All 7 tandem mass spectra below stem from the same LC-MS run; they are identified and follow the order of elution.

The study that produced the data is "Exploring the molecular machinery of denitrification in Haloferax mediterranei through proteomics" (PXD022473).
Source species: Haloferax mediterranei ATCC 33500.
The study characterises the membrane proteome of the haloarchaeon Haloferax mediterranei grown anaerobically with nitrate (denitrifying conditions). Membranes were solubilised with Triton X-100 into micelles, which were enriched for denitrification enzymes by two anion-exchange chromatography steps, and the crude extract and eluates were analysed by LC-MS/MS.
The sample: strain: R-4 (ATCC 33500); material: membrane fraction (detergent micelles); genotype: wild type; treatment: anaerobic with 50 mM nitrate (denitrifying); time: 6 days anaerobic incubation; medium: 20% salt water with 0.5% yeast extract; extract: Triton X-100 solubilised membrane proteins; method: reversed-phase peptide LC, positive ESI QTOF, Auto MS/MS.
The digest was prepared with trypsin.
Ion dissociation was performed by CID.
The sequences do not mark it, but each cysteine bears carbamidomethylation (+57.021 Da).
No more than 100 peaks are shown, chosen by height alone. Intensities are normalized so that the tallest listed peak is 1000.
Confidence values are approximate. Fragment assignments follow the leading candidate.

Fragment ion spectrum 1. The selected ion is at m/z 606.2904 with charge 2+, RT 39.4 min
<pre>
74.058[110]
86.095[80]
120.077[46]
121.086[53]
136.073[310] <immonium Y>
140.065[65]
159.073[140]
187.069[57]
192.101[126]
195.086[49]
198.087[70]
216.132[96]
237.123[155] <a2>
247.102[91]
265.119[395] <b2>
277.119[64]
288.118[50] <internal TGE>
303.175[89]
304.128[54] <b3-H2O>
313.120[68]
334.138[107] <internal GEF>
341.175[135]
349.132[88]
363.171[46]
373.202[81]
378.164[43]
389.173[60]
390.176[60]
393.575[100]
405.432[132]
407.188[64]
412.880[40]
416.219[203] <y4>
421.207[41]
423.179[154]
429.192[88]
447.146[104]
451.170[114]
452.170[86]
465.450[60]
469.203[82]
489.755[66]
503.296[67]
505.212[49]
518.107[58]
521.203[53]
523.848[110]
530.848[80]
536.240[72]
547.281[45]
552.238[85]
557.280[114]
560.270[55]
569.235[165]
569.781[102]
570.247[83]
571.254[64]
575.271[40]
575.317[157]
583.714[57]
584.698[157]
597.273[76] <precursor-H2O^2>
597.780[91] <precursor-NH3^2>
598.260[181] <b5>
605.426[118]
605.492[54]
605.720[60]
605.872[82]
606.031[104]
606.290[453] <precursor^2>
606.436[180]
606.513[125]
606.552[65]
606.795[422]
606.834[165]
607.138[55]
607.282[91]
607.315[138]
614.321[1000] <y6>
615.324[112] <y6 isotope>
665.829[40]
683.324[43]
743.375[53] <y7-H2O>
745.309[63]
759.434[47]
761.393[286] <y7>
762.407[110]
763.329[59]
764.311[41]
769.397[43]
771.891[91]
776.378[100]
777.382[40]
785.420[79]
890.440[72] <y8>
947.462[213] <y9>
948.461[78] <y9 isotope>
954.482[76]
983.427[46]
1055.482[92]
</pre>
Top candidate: YTGEFPTPSGR, 99%
Chemical formula: C54H78N14O18
Precursor mass error: +3.6 ppm
Share of listed intensity explained: 35%
Backbone bonds with an ion: 5 of 10
From protein: Dimethyl sulfoxide reductase (dmsA, I3R6N6)
Position in protein: 639-649
Species: Haloferax mediterranei

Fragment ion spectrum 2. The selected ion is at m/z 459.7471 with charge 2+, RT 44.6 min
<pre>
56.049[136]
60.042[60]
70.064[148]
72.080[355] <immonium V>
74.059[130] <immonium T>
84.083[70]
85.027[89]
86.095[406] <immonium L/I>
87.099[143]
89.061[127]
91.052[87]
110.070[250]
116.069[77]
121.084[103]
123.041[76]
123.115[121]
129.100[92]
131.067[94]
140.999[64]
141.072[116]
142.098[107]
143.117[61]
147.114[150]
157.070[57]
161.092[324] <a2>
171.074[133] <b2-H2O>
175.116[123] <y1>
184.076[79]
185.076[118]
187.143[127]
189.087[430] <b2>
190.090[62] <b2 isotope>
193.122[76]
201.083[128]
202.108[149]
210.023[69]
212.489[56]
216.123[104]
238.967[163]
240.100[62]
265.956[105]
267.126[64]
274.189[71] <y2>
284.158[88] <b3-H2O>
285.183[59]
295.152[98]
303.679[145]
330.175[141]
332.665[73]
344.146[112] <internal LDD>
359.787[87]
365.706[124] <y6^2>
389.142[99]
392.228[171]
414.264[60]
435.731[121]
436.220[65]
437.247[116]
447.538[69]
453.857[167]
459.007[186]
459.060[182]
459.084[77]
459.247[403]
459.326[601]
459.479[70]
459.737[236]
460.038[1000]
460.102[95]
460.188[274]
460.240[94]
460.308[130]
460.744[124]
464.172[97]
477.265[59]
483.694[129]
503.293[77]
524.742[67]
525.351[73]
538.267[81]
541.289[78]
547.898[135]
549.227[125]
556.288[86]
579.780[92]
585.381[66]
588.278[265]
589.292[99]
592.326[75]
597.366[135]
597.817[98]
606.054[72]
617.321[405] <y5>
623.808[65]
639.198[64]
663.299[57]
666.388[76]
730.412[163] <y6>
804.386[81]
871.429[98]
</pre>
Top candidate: STLDDIVR, 99%
Chemical formula: C38H67N11O15
Precursor mass error: -2.4 ppm
Share of listed intensity explained: 21%
Backbone bonds with an ion: 4 of 7

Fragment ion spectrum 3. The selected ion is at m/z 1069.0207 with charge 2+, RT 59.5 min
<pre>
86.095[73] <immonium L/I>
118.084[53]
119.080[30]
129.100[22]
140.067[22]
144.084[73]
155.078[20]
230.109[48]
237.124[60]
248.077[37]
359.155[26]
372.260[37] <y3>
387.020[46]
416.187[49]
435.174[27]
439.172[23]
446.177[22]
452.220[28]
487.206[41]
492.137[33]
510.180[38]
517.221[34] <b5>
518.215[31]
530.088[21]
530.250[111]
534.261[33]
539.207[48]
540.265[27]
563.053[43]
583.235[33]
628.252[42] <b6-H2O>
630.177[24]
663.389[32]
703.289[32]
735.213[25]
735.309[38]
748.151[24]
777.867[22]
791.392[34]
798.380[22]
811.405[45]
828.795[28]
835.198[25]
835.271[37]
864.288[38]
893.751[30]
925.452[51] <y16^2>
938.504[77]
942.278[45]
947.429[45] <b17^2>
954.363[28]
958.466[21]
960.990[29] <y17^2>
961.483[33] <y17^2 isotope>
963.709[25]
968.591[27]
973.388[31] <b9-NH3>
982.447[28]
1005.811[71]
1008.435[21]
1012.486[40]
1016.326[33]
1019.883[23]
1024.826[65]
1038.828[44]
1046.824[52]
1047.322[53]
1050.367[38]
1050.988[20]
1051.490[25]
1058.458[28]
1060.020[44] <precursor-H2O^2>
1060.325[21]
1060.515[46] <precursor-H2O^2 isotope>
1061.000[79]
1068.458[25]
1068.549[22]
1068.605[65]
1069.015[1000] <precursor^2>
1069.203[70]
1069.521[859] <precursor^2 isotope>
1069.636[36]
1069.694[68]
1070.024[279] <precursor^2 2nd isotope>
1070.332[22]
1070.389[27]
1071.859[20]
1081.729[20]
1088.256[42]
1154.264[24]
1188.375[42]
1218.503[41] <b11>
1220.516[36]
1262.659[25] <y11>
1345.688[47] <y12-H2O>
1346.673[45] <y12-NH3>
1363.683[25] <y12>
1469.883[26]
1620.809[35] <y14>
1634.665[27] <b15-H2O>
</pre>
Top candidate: TDATQEQTDVESFEALKPK, 90%
Chemical formula: C91H145N23O36
Precursor mass error: +2.1 ppm
Share of listed intensity explained: 50%
Backbone bonds with an ion: 8 of 18
From protein: Catalase-peroxidase (perA, I3R5Q4)
Position in protein: 545-563
Species: Haloferax mediterranei

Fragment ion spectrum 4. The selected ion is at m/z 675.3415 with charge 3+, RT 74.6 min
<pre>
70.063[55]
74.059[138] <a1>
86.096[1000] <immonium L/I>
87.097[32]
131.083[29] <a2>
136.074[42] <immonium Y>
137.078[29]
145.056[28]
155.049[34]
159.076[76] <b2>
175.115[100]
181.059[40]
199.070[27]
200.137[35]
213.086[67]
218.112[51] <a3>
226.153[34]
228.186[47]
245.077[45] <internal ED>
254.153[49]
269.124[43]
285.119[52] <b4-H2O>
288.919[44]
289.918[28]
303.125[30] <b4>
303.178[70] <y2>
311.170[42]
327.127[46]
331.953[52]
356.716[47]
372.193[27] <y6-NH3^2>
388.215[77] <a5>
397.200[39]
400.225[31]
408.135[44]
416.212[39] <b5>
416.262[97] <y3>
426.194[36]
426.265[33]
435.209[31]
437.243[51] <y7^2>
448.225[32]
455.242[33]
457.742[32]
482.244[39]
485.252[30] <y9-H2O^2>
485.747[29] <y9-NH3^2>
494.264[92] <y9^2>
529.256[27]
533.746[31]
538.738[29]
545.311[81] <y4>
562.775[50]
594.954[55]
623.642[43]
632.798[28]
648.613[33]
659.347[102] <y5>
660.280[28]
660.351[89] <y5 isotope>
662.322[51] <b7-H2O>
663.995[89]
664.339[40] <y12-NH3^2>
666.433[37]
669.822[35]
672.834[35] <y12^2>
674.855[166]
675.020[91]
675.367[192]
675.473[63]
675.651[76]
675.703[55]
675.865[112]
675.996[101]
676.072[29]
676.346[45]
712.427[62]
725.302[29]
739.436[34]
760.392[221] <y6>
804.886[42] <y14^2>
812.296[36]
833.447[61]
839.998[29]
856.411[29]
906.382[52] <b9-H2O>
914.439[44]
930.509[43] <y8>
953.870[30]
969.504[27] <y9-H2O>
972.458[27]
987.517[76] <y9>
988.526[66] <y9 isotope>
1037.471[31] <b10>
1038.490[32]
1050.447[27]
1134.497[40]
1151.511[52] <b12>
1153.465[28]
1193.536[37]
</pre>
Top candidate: TGSGITYEDIGGLTNEIQR, 90%
Chemical formula: C85H138N24O33
Precursor mass error: +8.3 ppm
Share of listed intensity explained: 48%
Backbone bonds with an ion: 12 of 18
From protein: AAA family ATPase (aaa, I3R764)
Position in protein: 182-200
Species: Haloferax mediterranei

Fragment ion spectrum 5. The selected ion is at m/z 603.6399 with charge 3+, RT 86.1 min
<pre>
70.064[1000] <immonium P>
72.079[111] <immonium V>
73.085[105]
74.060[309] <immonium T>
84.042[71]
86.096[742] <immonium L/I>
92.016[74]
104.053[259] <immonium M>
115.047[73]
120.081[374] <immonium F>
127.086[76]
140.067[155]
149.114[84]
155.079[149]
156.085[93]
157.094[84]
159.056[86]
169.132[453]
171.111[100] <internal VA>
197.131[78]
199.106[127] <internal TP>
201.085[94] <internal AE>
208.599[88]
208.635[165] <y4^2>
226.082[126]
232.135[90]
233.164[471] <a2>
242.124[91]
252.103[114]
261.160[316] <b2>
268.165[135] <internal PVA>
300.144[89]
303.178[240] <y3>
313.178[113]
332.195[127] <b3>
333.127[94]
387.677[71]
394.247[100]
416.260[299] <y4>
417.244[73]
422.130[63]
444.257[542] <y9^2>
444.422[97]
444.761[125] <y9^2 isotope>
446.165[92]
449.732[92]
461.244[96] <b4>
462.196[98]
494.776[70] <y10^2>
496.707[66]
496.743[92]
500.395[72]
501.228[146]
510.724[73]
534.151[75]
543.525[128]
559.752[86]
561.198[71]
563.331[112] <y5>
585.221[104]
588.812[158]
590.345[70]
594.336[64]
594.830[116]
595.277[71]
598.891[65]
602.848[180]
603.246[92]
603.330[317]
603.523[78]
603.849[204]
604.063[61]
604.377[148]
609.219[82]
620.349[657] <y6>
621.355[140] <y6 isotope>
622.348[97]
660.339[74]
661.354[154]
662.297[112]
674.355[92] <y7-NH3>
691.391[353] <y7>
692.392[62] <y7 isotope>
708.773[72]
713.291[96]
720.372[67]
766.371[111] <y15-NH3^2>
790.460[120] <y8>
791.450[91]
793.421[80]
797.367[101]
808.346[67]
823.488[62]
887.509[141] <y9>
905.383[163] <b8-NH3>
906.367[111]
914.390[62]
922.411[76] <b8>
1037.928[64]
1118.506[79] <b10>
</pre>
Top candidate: FIAENMDTPVAGFIAGR, 99%
Chemical formula: C81H125N21O24S
Precursor mass error: +2.9 ppm
Share of listed intensity explained: 53%
Backbone bonds with an ion: 11 of 16
From protein: Succinate--CoA ligase [ADP-forming] subunit alpha (sucD, I3R7E4)
Position in protein: 221-237
Species: Haloferax mediterranei

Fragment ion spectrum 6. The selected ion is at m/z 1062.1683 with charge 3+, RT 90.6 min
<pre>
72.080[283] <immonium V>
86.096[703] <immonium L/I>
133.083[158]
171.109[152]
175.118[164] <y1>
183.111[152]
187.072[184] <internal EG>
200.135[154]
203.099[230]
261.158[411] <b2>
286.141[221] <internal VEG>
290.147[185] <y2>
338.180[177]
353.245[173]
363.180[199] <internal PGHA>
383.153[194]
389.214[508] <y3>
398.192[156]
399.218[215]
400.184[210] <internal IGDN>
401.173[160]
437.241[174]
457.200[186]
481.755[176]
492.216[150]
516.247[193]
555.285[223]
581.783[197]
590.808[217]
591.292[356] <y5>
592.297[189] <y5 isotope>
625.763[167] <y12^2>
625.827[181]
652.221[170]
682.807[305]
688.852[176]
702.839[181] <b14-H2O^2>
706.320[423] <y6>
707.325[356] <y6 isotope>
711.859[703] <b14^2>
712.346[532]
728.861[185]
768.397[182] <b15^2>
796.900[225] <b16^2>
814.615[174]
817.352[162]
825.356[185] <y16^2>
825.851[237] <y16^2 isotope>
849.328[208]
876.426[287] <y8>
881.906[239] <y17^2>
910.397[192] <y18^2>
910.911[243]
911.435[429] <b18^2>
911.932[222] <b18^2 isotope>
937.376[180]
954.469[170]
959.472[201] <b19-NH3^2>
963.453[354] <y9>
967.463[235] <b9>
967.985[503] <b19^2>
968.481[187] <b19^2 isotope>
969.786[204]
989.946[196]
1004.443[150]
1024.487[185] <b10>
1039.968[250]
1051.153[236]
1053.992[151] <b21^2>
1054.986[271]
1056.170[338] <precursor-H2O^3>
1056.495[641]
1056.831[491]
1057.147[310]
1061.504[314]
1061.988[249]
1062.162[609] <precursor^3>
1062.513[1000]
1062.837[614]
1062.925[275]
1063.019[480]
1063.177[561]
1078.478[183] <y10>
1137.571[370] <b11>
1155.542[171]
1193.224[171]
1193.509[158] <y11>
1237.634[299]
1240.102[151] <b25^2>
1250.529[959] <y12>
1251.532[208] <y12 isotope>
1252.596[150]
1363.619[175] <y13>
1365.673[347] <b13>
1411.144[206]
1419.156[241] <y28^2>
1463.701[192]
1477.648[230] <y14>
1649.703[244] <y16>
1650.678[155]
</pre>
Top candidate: LFSPGHAEQGLVEGIGDNLGDDSGIDAMVDR, 99%
Chemical formula: C134H210N38O50S
Precursor mass error: +1.6 ppm
Share of listed intensity explained: 50%
Backbone bonds with an ion: 21 of 30
From protein: Tat pathway signal protein (HFX_1249, I3R402)
Position in protein: 285-315
Species: Haloferax mediterranei

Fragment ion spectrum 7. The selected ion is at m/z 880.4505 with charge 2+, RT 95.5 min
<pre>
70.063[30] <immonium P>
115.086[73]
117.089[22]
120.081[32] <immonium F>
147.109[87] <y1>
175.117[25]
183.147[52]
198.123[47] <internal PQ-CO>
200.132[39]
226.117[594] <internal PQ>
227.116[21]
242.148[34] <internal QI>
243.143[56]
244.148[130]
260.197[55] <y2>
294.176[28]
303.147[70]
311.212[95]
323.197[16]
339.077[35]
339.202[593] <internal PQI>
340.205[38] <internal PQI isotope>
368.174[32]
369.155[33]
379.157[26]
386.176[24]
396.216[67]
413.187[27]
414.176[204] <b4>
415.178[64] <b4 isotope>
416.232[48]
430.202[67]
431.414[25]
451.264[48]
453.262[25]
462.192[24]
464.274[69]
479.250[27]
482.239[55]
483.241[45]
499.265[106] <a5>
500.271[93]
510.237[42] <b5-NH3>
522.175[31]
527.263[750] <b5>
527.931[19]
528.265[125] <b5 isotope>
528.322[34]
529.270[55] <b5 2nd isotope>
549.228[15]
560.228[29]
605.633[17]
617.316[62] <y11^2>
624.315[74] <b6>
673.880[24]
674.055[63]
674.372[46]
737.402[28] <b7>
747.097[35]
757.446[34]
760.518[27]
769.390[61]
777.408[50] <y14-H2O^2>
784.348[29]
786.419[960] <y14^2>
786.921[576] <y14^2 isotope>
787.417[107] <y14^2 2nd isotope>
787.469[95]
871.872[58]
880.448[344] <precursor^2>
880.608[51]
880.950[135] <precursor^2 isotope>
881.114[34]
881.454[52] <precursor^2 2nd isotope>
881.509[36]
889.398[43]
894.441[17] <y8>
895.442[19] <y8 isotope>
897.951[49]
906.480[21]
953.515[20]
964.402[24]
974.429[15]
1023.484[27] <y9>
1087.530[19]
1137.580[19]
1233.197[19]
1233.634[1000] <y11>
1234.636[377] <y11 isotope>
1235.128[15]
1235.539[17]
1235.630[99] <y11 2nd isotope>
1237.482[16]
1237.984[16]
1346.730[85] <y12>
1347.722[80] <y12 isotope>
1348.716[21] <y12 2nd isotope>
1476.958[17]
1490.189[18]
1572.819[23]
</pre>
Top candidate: GMPQIPIEIDSDGFIK, 90%
Chemical formula: C79H126N18O25S
Precursor mass error: +0.1 ppm
Share of listed intensity explained: 74%
Backbone bonds with an ion: 8 of 15
From protein: Cytochrome B (petA, I3R7V4)
Position in protein: 66-81
Species: Haloferax mediterranei